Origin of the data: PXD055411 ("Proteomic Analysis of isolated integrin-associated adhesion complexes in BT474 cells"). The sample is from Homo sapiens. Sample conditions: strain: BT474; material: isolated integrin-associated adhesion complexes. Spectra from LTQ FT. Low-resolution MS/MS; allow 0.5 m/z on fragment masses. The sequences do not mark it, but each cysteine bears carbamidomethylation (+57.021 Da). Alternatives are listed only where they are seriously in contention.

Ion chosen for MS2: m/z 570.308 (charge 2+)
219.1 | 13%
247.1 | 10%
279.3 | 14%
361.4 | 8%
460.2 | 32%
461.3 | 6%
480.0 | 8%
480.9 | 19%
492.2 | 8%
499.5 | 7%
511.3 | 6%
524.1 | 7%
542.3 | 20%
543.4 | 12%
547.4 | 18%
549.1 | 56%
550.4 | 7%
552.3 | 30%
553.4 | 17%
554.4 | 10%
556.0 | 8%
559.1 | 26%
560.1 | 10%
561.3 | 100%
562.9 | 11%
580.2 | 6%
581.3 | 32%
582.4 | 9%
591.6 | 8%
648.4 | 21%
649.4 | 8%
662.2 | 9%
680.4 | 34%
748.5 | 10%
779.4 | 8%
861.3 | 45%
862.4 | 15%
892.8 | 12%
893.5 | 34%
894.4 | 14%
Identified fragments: no assignments
Match: no reliable match